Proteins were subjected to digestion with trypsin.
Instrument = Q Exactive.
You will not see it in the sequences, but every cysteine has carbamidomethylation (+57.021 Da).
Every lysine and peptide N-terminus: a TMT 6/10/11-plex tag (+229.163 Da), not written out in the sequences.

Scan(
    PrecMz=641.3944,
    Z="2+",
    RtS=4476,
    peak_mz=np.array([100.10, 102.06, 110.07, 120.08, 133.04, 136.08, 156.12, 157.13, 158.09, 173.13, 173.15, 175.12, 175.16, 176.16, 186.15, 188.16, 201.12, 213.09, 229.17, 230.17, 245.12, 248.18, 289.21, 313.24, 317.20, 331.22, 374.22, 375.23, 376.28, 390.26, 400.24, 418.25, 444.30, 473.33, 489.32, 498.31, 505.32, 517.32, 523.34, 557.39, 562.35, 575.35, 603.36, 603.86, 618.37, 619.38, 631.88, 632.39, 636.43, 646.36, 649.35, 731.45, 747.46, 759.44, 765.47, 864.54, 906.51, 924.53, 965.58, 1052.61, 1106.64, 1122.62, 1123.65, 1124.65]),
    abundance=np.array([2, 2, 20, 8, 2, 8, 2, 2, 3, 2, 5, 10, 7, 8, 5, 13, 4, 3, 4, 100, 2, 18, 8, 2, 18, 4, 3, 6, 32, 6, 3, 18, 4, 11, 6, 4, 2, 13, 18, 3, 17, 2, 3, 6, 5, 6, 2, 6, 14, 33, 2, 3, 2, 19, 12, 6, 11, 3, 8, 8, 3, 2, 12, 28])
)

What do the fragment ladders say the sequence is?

The precursor m/z of 641.3944 at charge 2+ translates to a neutral mass of 1280.774 Da.

Take water plus a proton (19.018) as the start and read the y series from the C-terminus:
y1 376.28: +357.26 = K(+229.16)
y2 523.34: +147.06 = F
y3 636.43: +113.09 = L/I
y4 765.47: +129.04 = E
y5 864.54: +99.07 = V
y6 965.58: +101.04 = T
MH+ minus the last y ion: 316.20 = S with the terminal +229.16

b-ion ladder, read starting at the N-terminus, from a single proton (1.007):
b1 317.20: +316.19 = S with the terminal +229.16
b2 418.25: +101.05 = T
b3 517.32: +99.07 = V
b4 646.36: +129.04 = E
b5 759.44: +113.08 = L/I
b6 906.51: +147.07 = F
Beyond the last b ion, up to the whole peptide (MH+, less water): 357.26 = K(+229.16)

The spectrum matches STVELFK, whose calculated mass is 1280.775 Da. Caveat: nothing in these steps tells L from I.

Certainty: high
Explained peaks: immonium E (102.06); immonium F (120.08); cleaved tag (230.17); a1 (289.21); b1 (317.20); y1 (376.28); a2 (390.26); b2-H2O (400.24); b2 (418.25); a3 (489.32); b3 (517.32); y2 (523.34); a4 (618.37); parent-H2O++ (632.39); y3 (636.43); b4 (646.36); a5 (731.45); y4-H2O (747.46); b5 (759.44); y4 (765.47); y5 (864.54); b6 (906.51); y6 (965.58)